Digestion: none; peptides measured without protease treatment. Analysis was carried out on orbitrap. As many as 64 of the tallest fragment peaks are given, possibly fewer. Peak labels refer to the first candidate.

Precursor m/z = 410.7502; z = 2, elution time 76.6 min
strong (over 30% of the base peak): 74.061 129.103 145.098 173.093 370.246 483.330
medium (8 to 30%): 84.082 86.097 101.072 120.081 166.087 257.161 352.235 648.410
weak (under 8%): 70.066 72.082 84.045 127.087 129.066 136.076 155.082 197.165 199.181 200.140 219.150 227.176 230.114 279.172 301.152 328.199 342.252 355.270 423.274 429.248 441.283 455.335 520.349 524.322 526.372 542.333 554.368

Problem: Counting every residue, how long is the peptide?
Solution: The peptide has 8 residues.

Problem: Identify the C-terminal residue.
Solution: It is phenylalanine (F).

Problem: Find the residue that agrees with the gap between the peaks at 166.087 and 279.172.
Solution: The gap amounts to 113.085; the matching residue is leucine or isoleucine (L/I) at residue mass 113.084.

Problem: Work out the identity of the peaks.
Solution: y1+ +F at 166.087, y2+ +L at 279.172, y4+ +KL at 520.349, y6+ +GA at 648.410, b2+ +TA at 173.093, b3+ +G at 230.114, b4+ +A at 301.152, b5+ +K at 429.248, b6+ +L at 542.333, b2-H2O+ at 155.082, b6-H2O+ at 524.322, a1+ at 74.061, a2+ at 145.098, internal AG-CO at 101.072, internal AG at 129.066, internal LL-CO at 199.181, internal AK at 200.140, internal LL at 227.176, internal GAK at 257.161, internal AGAK at 328.199, internal KLL at 355.270, internal GAKL at 370.246, imm. K-NH3 at 84.082, imm. L/I at 86.097, imm. F at 120.081

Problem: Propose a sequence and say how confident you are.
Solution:
* TAGAKLLF	0.99

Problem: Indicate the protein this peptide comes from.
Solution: Signal transducer and activator of transcription 2 (STAT2, P52630), residues 263 to 270.

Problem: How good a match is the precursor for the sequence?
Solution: Error +0.5 ppm vs. calculated m/z 410.7500.

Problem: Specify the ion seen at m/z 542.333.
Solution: At m/z 542.333 the ion is b6+, which denotes the first 6 residues (TAGAKL), charge 1+.

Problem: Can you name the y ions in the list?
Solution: y1, y2, y4 and y6.